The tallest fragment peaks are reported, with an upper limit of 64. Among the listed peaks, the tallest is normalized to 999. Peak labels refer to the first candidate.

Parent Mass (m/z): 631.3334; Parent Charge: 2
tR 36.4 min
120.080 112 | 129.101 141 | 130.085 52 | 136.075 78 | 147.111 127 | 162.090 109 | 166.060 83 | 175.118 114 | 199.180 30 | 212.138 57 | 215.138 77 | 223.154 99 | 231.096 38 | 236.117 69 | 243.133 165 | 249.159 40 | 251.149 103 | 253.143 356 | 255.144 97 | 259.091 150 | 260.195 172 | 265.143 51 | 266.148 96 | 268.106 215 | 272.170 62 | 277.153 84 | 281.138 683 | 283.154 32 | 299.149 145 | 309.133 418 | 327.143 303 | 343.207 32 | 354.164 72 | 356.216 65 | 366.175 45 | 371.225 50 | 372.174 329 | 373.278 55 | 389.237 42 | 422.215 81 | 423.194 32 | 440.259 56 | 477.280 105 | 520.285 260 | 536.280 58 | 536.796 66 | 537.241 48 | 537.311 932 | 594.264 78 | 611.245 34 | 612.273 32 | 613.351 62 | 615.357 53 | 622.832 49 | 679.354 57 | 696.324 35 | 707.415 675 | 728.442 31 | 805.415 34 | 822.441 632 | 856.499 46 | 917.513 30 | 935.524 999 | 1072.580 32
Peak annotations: y(1) +R 175.118, y(2) +P 272.170, y(3) +A 343.207, y(4) +P 440.259, y(5) +P 537.311, y(7) +GI 707.415, y(8) +D 822.441, y(9) +L 935.524, y(10) +H 1072.580, y(10)^2 536.796, b(2) +(ac)-FH 327.143, b(5) +LDG 612.273, y(2)-NH3 255.144, y(5)-NH3 520.285, y(8)-NH3 805.415, y(9)-H2O 917.513, b(2)-H2O 309.133, b(3)-H2O 422.215, b(4)-H2O 537.241, b(5)-H2O 594.264, a(1) 162.090, a(2) 299.149, internal HL-CO 223.154, internal HL 251.149, internal PPA 266.148, internal HLD 366.175, internal HLDG 423.194, immonium F 120.080
Candidate sequences:
1. (ac)-FHLDGIPPAPR, probability 0.85
Mods: acetylation on the N-terminus; Mass error: -7.3 ppm; Bond coverage: 10 of 10; From protein: Chaperone protein DnaK (dnaK, A5FGL1); Protein positions: 451-461; Organism: Flavobacterium johnsoniae; Measured neutral mass: 1260.652 Da; Residues the ladder does not order: none

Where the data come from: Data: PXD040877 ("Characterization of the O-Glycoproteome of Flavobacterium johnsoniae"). This one is from Flavobacterium johnsoniae UW101. Recorded for this sample: strain: UW101; material: soluble fraction; extract: SDS-PAGE gel bands, trypsin digest. The enzyme used for digestion was trypsin. Spectrometer: Orbitrap Fusion Lumos.